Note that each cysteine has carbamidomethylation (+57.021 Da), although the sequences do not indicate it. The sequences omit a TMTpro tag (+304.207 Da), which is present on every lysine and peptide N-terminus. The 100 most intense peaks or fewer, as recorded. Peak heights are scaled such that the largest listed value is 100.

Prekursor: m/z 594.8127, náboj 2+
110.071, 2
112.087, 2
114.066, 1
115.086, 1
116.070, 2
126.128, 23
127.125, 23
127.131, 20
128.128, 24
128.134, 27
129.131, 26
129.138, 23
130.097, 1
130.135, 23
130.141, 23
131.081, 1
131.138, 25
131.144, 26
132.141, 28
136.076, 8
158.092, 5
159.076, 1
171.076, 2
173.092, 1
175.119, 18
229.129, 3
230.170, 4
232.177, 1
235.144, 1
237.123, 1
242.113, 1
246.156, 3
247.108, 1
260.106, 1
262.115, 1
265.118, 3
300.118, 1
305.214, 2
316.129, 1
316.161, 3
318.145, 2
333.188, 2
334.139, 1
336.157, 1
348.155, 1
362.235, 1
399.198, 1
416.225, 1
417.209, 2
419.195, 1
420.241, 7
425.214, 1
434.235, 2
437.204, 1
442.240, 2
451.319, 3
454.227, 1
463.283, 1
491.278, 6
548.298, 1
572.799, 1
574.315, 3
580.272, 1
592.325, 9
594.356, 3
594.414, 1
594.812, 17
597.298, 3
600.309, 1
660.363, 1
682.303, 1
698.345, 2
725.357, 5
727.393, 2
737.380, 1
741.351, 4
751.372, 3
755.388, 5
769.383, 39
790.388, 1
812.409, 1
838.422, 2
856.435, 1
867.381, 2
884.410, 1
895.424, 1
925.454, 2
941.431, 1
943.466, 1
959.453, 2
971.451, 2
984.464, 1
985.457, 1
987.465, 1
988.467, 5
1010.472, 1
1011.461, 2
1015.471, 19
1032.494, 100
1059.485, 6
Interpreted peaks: 175.119 = y1 +R; 246.156 = y2 +A; 333.188 = y3 +S; 434.235 = y4 +T; 597.298 = y5 +Y; 698.345 = y6 +T; 769.383 = y7 +A; 420.241 = b1 +D; 491.278 = b2 +A; 592.325 = b3 +T; 755.388 = b4 +Y; 856.435 = b5 +T; 943.466 = b6 +S; 158.092 = y1-NH3; 229.129 = y2-NH3; 316.161 = y3-NH3; 416.225 = y4-H2O; 417.209 = y4-NH3; 580.272 = y5-NH3; 751.372 = y7-H2O; 574.315 = b3-H2O; 737.380 = b4-H2O; 838.422 = b5-H2O; 925.454 = b6-H2O; 463.283 = a2; 727.393 = a4; 594.812 = precursor^2; 131.081 = internal SA-CO; 159.076 = internal SA; 173.092 = internal AT; 237.123 = internal TY-CO; 247.108 = internal TY-H2O; 265.118 = internal TY; 318.145 = internal ATY-H2O; 336.157 = internal ATY; 437.204 = internal ATYT; 112.087 = imm R-NH3; 136.076 = imm Y; 305.214 = cleaved tag; 126.128 = reporter; 127.125 = reporter; 127.131 = reporter; 128.128 = reporter; 128.134 = reporter; 129.131 = reporter; 129.138 = reporter; 130.135 = reporter; 130.141 = reporter; 131.138 = reporter; 131.144 = reporter; 132.141 = reporter
Ranking: {"DATYTSAR": 0.99}
Chemical formula: C44[13C]7H82N12[15N]2O18; Calculated mass: 1187.6107 Da; Precursor error: +0.1 ppm; Source protein: DNA replication licensing factor MCM7 (Mcm7, Q61881); Position in protein: 597-604; Precursor neutral mass: 1187.611 Da

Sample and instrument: The sample was sourced from Mus musculus. For digestion, trypsin was used. Analysis was carried out on Orbitrap Fusion Lumos.